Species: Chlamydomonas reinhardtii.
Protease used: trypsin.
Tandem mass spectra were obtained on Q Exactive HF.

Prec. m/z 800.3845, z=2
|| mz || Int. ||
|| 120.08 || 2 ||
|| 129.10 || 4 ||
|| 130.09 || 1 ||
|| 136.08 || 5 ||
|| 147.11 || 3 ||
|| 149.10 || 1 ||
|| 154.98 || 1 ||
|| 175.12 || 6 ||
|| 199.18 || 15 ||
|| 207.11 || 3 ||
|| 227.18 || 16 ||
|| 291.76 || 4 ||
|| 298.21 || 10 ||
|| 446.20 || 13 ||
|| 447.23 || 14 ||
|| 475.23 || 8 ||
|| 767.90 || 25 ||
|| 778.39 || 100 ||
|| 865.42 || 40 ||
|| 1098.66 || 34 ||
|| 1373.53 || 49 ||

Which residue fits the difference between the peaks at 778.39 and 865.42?
The two peaks differ by 87.03; this matches serine (S), residue mass 87.03.

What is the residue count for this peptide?
Its length is 13 residues.

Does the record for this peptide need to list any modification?
Yes, the following: carbamidomethylation on C6.

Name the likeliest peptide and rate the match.
LLAYNC[+57.0215]SPSFNWK (very high)

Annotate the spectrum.
imm F at 120.08; y1-H2O at 129.10; y1-NH3 at 130.09; imm Y at 136.08; y1 at 147.11; a2 at 199.18; b2 at 227.18; b3 at 298.21; PSFN internal at 446.20; y3 at 447.23; y6 at 778.39; y7 at 865.42

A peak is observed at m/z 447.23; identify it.
Peak m/z 447.23 -> y3: the last 3 residues (NWK), charge 1+.

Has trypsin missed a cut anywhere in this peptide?
Missed cleavages: none.